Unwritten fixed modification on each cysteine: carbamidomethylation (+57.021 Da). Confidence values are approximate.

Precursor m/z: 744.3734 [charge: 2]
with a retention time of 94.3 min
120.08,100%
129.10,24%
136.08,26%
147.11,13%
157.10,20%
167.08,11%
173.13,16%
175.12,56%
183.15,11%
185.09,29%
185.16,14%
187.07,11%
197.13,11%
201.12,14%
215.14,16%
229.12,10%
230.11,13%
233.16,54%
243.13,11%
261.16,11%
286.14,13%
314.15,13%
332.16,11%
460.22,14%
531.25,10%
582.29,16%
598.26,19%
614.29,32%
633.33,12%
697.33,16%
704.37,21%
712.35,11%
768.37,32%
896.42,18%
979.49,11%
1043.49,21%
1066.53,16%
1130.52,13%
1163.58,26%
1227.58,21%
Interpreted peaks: y1 at 175.12, y4 at 598.26, y5 at 697.33, y6 at 768.37, y7 at 896.42, y8 at 1043.49, y9 at 1130.52, y10 at 1227.58, y10²⁺ at 614.29, b2 at 261.16, y5-CH4SO at 633.33, y6-CH4SO at 704.37, y8-CH4SO at 979.49, y10-CH4SO at 1163.58, y10-CH4SO²⁺ at 582.29, a2 at 233.16, int PS-CO at 157.10, int PS-H2O at 167.08, int PS at 185.09, int VE-CO at 201.12, int VE at 229.12, int PSF-H2O at 314.15, int PSF at 332.16, int PSFQ at 460.22, int PSFQA at 531.25, imm. F at 120.08
Candidates, best first:
  FLPSFQAVEFM(+15.99)R 99%
Modified residues: oxidation on M11; Molecular formula: C70H102N16O18S; Error: +2.9 ppm; Intensity explained: 75%; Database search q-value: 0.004; Measured neutral mass: 1486.732 Da; Residues whose order the peaks leave open: F1-L2, E9-M11

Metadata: Species: Stylophora pistillata. Experimental condition: material: skeleton (cleaned skeletal powder); treatment: BS3 cross-linking; extract: EDTA-insoluble skeletal organic matrix. Protein digestion was performed with trypsin. These spectra were measured on Q Exactive HF.